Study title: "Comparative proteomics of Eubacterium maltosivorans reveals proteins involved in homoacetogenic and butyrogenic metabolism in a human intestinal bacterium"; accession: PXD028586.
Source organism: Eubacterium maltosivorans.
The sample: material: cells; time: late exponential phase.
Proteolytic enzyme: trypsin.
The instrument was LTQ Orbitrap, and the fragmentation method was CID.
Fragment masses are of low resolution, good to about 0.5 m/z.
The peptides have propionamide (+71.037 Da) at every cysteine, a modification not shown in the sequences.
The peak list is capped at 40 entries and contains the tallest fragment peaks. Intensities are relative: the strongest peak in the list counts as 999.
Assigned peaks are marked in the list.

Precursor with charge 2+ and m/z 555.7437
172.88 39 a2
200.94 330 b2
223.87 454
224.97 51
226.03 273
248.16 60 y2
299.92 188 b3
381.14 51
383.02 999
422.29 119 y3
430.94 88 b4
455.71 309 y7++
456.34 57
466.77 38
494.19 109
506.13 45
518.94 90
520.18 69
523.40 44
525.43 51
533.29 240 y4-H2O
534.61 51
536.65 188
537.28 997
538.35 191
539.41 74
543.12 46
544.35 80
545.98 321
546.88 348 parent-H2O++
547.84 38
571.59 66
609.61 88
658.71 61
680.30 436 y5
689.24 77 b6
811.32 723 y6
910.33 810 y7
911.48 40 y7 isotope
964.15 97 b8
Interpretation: AEVMEECTK (prob. 99%)
Mods: only the fixed ones
Calculated monoisotopic mass: 1109.4733 Da
Precursor mass error: -0.4 ppm
Share of listed intensity explained: 46%
Bond coverage: 6 of 8
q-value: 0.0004
Measured neutral mass: 1109.473 Da
Residues the ladder does not order: A1-E2